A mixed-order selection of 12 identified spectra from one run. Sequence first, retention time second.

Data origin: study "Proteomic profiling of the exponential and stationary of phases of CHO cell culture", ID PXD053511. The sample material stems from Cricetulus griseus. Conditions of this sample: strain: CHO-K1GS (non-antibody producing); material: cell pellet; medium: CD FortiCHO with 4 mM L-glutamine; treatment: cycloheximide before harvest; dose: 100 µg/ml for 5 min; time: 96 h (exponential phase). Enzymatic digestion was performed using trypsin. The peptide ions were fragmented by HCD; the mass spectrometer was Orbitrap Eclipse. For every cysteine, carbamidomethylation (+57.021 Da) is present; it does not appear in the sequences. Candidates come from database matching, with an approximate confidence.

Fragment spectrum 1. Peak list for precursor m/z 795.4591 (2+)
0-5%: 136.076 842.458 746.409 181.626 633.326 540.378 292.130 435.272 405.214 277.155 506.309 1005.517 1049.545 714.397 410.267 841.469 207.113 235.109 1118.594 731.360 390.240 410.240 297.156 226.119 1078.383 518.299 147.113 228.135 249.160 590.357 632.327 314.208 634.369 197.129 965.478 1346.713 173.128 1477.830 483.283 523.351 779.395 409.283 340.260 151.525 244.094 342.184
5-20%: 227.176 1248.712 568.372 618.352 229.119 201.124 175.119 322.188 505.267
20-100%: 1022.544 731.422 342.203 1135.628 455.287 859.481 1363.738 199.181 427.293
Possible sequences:
* IIDIIYQPQAIFR (0.99)
Peak labels: 175.119: y1; 322.188: y2; 435.272: y3; 506.309: y4; 634.369: y5; 1022.544: y8; 1135.628: y9; 1248.712: y10; 1363.738: y11; 227.176: b2; 342.203: b3; 455.287: b4; 568.372: b5; 714.397: y6-NH3; 1005.517: y8-NH3; 1118.594: y9-NH3; 1346.713: y11-NH3; 199.181: a2; 314.208: a3; 427.293: a4; 540.378: a5; 201.124: int. ID-CO; 226.119: int. QP; 229.119: int. ID; 249.160: int. IY-CO; 277.155: int. IY; 292.130: int. YQ; 297.156: int. PQA; 390.240: int. IIY; 405.214: int. IYQ; 410.240: int. PQAI; 505.267: int. DIIY; 518.299: int. IIYQ; 136.076: Imm-Y
RT (min): 96.3

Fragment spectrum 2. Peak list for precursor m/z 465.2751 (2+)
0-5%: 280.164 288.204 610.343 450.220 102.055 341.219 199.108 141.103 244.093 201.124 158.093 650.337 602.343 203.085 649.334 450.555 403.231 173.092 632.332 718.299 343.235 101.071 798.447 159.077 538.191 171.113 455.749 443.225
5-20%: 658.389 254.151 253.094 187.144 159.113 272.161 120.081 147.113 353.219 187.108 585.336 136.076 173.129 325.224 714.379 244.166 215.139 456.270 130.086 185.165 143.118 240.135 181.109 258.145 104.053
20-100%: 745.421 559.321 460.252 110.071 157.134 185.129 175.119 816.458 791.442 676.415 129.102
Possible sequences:
* LASVVGVER (0.99)
Peak labels: 175.119: y1; 403.231: y3; 460.252: y4; 559.321: y5; 280.164: y5 2+; 658.389: y6; 745.421: y7; 816.458: y8; 185.129: b2; 272.161: b3; 158.093: y1-NH3; 443.225: y4-NH3; 798.447: y8-H2O; 254.151: b3-H2O; 353.219: b4-H2O; 157.134: a2; 244.166: a3; 456.270: precursor-H2O 2+; 159.077: int. AS; 159.113: int. SV-CO; 187.108: int. SV; 240.135: int. ASV-H2O; 258.145: int. ASV; 102.055: Imm-E
RT (min): 36.9

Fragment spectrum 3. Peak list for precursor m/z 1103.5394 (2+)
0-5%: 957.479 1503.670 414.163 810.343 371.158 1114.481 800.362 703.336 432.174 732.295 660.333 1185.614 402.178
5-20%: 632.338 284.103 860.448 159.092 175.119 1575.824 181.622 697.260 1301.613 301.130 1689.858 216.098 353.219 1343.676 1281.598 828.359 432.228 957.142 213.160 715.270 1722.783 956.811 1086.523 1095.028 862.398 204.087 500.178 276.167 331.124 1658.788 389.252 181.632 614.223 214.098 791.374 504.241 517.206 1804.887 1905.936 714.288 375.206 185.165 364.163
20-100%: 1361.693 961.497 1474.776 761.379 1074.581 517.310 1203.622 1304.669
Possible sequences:
* WNTDNTLGTEITVEDQLTR (0.99)
Peak labels: 175.119: y1; 276.167: y2; 389.252: y3; 517.310: y4; 632.338: y5; 761.379: y6; 860.448: y7; 961.497: y8; 1074.581: y9; 1203.622: y10; 1304.669: y11; 1361.693: y12; 1474.776: y13; 1575.824: y14; 1689.858: y15; 1804.887: y16; 1905.936: y17; 301.130: b2; 402.178: b3; 517.206: b4; 732.295: b6; 1185.614: y10-H2O; 1343.676: y12-H2O; 284.103: b2-NH3; 500.178: b4-NH3; 614.223: b5-NH3; 714.288: b6-H2O; 715.270: b6-NH3; 828.359: b7-NH3; 1114.481: b10-H2O; 1095.028: precursor-NH3 2+; 216.098: int. NT; 331.124: int. NTD; 432.174: int. TDNT; 159.092: Imm-W
RT (min): 83.4

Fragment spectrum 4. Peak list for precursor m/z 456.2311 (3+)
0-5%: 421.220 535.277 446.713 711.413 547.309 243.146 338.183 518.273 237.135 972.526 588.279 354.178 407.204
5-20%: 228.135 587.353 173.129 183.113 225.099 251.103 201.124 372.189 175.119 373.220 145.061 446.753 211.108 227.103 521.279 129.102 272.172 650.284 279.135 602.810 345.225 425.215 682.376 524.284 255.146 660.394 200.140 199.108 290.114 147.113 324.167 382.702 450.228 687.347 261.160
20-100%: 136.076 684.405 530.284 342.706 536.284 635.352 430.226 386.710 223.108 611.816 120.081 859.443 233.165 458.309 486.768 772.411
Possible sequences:
* GSYSLSHVYTPR (0.99)
Peak labels: 175.119: y1; 272.172: y2; 373.220: y3; 536.284: y4; 635.352: y5; 772.411: y6; 386.710: y6 2+; 859.443: y7; 430.226: y7 2+; 972.526: y8; 486.768: y8 2+; 530.284: y9 2+; 611.816: y10 2+; 145.061: b2; 255.146: y2-NH3; 518.273: y4-H2O; 421.220: y7-H2O 2+; 521.279: y9-H2O 2+; 602.810: y10-H2O 2+; 290.114: b3-H2O; 450.228: precursor-H2O 3+; 173.129: int. SL-CO; 183.113: int. SL-H2O; 199.108: int. TP; 201.124: int. SL; 223.108: int. SY-CO; 225.099: int. SH; 237.135: int. HV; 251.103: int. SY; 324.167: int. SHV; 338.183: int. LSH; 425.215: int. SLSH; 136.076: Imm-Y
Probable second peptide in the scan: LNPEIVAR, charge 2, m/z 456.27; its peaks: 228.135: b2; 345.225: y3; 458.309: y4; 587.353: y5; 684.405: y6
RT (min): 38.3

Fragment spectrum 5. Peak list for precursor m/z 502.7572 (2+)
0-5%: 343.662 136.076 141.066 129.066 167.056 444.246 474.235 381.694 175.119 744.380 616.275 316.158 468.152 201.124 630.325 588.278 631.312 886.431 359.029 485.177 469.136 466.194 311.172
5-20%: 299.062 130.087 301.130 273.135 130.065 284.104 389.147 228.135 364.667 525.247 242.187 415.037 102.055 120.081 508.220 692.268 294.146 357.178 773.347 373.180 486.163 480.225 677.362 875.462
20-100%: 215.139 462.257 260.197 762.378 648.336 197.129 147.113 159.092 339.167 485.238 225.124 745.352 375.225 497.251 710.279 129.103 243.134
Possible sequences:
* ELNWSDIK (0.99)
Peak labels: 147.113: y1; 260.197: y2; 375.225: y3; 462.257: y4; 648.336: y5; 762.378: y6; 381.694: y6 2+; 875.462: y7; 243.134: b2; 357.178: b3; 129.103: y1-H2O; 130.087: y1-NH3; 242.187: y2-H2O; 444.246: y4-H2O; 630.325: y5-H2O; 631.312: y5-NH3; 316.158: y5-NH3 2+; 745.352: y6-NH3; 373.180: y6-NH3 2+; 225.124: b2-H2O; 339.167: b3-H2O; 525.247: b4-H2O; 102.055: a1; 215.139: a2; 228.135: int. LN; 273.135: int. NW-CO; 301.130: int. NW; 389.147: int. WSD; 159.092: Imm-W
RT (min): 58.2

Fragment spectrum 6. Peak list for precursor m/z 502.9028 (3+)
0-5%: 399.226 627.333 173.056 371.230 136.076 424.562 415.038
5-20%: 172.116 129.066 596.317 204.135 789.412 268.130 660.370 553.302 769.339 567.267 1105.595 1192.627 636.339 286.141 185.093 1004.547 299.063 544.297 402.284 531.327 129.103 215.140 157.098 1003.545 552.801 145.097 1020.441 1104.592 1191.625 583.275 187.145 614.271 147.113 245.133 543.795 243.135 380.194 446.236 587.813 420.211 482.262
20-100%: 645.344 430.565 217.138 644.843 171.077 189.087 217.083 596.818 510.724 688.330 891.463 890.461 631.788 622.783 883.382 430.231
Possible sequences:
* MIELHNGEYSEGK (0.99)
Peak labels: 147.113: y1; 204.135: y2; 420.211: y4; 583.275: y5; 769.339: y7; 883.382: y8; 1020.441: y9; 510.724: y9 2+; 567.267: y10 2+; 631.788: y11 2+; 688.330: y12 2+; 245.133: b2; 129.103: y1-H2O; 622.783: y11-H2O 2+; 217.138: a2; 380.194: int. ELH; 136.076: Imm-Y
Probable second peptide in the scan: TDPSTLTEEEVRK, charge 3, m/z 502.26; its peaks: 217.083: b2; 402.284: y3; 531.327: y4; 660.370: y5; 789.412: y6; 890.461: y7; 1003.545: y8; 1104.592: y9; 1191.625: y10
RT (min): 33.2

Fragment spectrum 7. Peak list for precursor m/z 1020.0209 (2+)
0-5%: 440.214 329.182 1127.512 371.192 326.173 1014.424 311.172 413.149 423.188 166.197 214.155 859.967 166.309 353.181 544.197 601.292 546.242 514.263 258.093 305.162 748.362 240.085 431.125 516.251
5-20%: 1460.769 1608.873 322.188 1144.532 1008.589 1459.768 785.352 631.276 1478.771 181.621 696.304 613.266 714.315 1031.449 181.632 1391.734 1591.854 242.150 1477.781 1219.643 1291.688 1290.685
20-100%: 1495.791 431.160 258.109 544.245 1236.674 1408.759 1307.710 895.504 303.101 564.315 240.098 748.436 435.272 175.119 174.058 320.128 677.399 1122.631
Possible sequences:
* [+42.0106]-MEQLSTANNLFALELFR (0.99)
Peak labels: 175.119: y1; 322.188: y2; 435.272: y3; 564.315: y4; 677.399: y5; 748.436: y6; 895.504: y7; 1008.589: y8; 1122.631: y9; 1236.674: y10; 1307.710: y11; 1408.759: y12; 1495.791: y13; 1608.873: y14; 174.058: b1; 303.101: b2; 431.160: b3; 544.245: b4; 631.276: b5; 1031.449: b9; 1144.532: b10; 305.162: y2-NH3; 1219.643: y10-NH3; 1290.685: y11-NH3; 1391.734: y12-NH3; 1477.781: y13-H2O; 1478.771: y13-NH3; 1591.854: y14-NH3; 859.967: y15-H2O 2+; 413.149: b3-H2O; 613.266: b5-H2O; 714.315: b6-H2O; 785.352: b7-H2O; 1014.424: b9-NH3; 1127.512: b10-NH3; 516.251: a4; 214.155: int. QL-CO; 240.098: int. EQ-H2O; 242.150: int. QL; 258.109: int. EQ; 311.172: int. QLS-H2O; 329.182: int. QLS; 353.181: int. EQL-H2O; 371.192: int. EQL; 1291.688: y11-NH3 iso1
RT (min): 126.5

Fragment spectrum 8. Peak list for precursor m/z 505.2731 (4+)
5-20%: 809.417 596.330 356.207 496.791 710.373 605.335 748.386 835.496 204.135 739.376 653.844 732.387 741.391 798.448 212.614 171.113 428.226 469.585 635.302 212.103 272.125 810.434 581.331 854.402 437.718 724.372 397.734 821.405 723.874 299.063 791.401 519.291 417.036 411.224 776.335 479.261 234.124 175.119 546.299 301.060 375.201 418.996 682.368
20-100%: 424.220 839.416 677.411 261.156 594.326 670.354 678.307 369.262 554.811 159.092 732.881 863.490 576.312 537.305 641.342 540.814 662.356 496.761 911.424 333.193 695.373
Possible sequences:
* RPSSLEKPNVTNTGIYGGK (0.99)
Peak labels: 204.135: y2; 261.156: y3; 424.220: y4; 212.614: y4 2+; 537.305: y5; 594.326: y6; 695.373: y7; 809.417: y8; 428.226: b4; 670.354: b6; 798.448: b7; 554.811: b10 2+; 605.335: b11 2+; 662.356: b12 2+; 741.391: b14 2+; 791.401: y8-H2O; 496.761: b9-NH3 2+; 546.299: b10-NH3 2+; 596.330: b11-H2O 2+; 653.844: b12-NH3 2+; 732.387: b14-H2O 2+; 732.881: b14-NH3 2+; 212.103: int. PN; 272.125: int. PSS
Probable second peptide in the scan: AVEEGLTYK, charge 2, m/z 505.26; its peaks: 171.113: b2; 411.224: y3; 581.331: y5; 710.373: y6; 839.416: y7
RT (min): 32.8

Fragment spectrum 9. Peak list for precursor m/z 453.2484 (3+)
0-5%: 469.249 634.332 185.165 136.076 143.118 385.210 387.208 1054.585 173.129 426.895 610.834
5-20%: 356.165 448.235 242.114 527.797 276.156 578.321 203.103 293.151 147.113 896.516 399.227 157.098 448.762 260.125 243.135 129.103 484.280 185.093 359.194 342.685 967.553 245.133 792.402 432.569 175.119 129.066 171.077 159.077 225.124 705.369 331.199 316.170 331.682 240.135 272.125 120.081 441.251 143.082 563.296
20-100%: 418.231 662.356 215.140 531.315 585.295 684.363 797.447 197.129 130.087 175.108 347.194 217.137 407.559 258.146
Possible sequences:
* TTTSAVIVHCLR (0.99)
Peak labels: 175.119: y1; 448.235: y3; 585.295: y4; 293.151: y4 2+; 684.363: y5; 342.685: y5 2+; 797.447: y6; 399.227: y6 2+; 896.516: y7; 448.762: y7 2+; 967.553: y8; 484.280: y8 2+; 1054.585: y9; 527.797: y9 2+; 578.321: y10 2+; 203.103: b2; 185.093: b2-H2O; 175.108: a2; 276.156: a3; 240.135: int. SAV-H2O; 242.114: int. TSA-H2O; 258.146: int. SAV; 260.125: int. TSA; 359.194: int. TSAV
Probable second peptide in the scan: EIMIAAEK, charge 2, m/z 452.75; its peaks: 147.113: y1; 243.135: b2; 347.194: y3; 418.231: y4; 531.315: y5; 662.356: y6
RT (min): 37.2

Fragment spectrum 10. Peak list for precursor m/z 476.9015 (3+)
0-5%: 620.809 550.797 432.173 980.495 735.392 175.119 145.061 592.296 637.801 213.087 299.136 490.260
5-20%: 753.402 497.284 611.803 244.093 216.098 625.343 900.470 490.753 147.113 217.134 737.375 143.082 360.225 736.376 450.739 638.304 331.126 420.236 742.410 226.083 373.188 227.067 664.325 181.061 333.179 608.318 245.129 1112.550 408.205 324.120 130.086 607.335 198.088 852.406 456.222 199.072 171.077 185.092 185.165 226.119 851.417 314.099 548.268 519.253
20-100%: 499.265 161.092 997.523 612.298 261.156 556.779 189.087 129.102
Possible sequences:
* TSQDPFQQHVNK (0.99)
Peak labels: 147.113: y1; 261.156: y2; 360.225: y3; 497.284: y4; 625.343: y5; 753.402: y6; 900.470: y7; 450.739: y7 2+; 997.523: y8; 499.265: y8 2+; 1112.550: y9; 556.779: y9 2+; 620.809: y10 2+; 664.325: y11 2+; 189.087: b2; 432.173: b4; 129.102: y1-H2O; 130.086: y1-NH3; 608.318: y5-NH3; 736.376: y6-NH3; 980.495: y8-NH3; 490.753: y8-NH3 2+; 548.268: y9-NH3 2+; 611.803: y10-H2O 2+; 612.298: y10-NH3 2+; 171.077: b2-H2O; 299.136: b3-H2O; 161.092: a2; 185.092: int. DP-CO; 198.088: int. SQ-H2O; 213.087: int. DP; 216.098: int. SQ; 217.134: int. PF-CO; 244.093: int. QD; 245.129: int. PF; 331.126: int. SQD; 373.188: int. PFQ; 638.304: int. PFQQH; 737.375: int. PFQQHV
RT (min): 24.6

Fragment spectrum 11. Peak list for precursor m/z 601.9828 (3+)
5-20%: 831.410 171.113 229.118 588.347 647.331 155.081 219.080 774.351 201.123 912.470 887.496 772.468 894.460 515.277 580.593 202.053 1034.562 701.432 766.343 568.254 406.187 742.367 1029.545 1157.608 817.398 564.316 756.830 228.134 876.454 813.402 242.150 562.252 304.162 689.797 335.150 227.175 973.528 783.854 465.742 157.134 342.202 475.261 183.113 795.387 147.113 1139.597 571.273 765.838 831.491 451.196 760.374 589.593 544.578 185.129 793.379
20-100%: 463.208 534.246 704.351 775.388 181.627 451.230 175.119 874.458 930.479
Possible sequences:
* LDLSTTEAVVAGIAGACR (0.99)
Peak labels: 175.119: y1; 335.150: y2; 406.187: y3; 463.208: y4; 534.246: y5; 647.331: y6; 704.351: y7; 775.388: y8; 874.458: y9; 973.528: y10; 229.118: b2; 342.202: b3; 760.374: b7; 831.410: b8; 930.479: b9; 1029.545: b10; 1157.608: b12; 742.367: b7-H2O; 813.402: b8-H2O; 912.470: b9-H2O; 1139.597: b12-H2O; 201.123: a2; 157.134: int. IA-CO; 185.129: int. IA; 228.134: int. VAG; 242.150: int. AGI
Probable second peptide in the scan: GIFDALLQTAR, charge 2, m/z 602.84; its peaks: 171.113: b2; 475.261: y4; 588.347: y5; 701.432: y6; 772.468: y7; 887.496: y8; 1034.562: y9
RT (min): 99.3

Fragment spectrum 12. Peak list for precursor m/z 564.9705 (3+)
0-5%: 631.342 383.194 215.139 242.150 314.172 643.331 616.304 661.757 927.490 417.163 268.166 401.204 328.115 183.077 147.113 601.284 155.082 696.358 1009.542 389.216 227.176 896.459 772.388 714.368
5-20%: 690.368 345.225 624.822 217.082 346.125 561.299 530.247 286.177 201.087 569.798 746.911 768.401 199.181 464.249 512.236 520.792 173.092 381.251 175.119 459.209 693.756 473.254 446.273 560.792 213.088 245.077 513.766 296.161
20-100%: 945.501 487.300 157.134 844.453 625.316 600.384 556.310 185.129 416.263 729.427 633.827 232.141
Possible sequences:
* EALIQELQHELNQK (0.99)
Peak labels: 147.113: y1; 389.216: y3; 631.342: y5; 768.401: y6; 896.459: y7; 1009.542: y8; 569.798: y9 2+; 633.827: y10 2+; 690.368: y11 2+; 746.911: y12 2+; 201.087: b2; 314.172: b3; 560.792: y9-H2O 2+; 624.822: y10-H2O 2+; 625.316: y10-NH3 2+; 183.077: b2-H2O; 296.161: b3-H2O; 173.092: a2; 286.177: a3
Probable second peptide in the scan: ALTDELAALGR, charge 2, m/z 565.32; its peaks: 175.119: y1; 185.129: b2; 232.141: y2; 345.225: y3; 401.204: b4; 416.263: y4; 487.300: y5; 530.247: b5; 600.384: y6; 643.331: b6; 714.368: b7; 729.427: y7; 844.453: y8; 945.501: y9
RT (min): 76.4